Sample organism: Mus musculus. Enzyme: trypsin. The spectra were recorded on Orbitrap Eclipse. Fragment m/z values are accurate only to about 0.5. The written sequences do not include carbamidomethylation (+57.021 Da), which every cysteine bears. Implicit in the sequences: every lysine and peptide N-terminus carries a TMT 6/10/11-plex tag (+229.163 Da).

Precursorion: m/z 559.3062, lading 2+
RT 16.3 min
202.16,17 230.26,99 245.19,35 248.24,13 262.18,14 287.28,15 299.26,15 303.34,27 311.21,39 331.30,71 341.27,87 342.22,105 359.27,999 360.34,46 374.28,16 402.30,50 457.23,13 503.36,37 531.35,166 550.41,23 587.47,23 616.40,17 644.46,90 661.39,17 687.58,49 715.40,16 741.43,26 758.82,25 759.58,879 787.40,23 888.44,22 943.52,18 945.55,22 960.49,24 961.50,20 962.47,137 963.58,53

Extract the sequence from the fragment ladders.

Neutral mass 1116.598 Da (precursor m/z 559.3062, 2+).

The y series goes from the C-terminus, and its starting value is water plus a proton (19.018):
y2 262.18: +243.16 = a gap consistent with D + Q, or E + N, or G + W, or R + S
y3 359.27: +97.09 = P
y5 587.47: +228.20 = a gap consistent with D + L/I, or E + V, or M + P, or N + N
y7 787.40: +199.93 = a gap consistent with A + E, or L/I + S, or T + V
Intact peptide (MH+) less the final y ion: 330.21 = T with the terminal +229.16

b ions in order from the N-terminus, measured from a proton (1.007):
b1 331.30: +330.29 = T with the terminal +229.16
b2 402.30: +71.00 = A
b3 531.35: +129.05 = E
b4 644.46: +113.11 = L/I
b5 759.58: +115.12 = D
b7 943.52: +183.94 = a gap consistent with A + L/I, or P + S
Between the last b ion and the whole peptide (MH+ - H2O): 156.07 = R

Joining the ladders at b 943.52 and y 262.18: 87.09 = S

Matched to TAELDPSR, 1116.598 Da calc. The mass differences alone cannot distinguish L from I.

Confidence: 99%
Labelled peaks: 245.19 y2-NH3+ | 262.18 y2+ | 303.34 a1+ | 331.30 b1+ | 341.27 y3-H2O+ | 342.22 y3-NH3+ | 359.27 y3+ | 360.34 y3+ 13C | 374.28 a2+ | 402.30 b2+ | 503.36 a3+ | 531.35 b3+ | 550.41 p-H2O++ | 587.47 y5+ | 644.46 b4+ | 741.43 b5-H2O+ | 759.58 b5+ | 787.40 y7+ | 943.52 b7+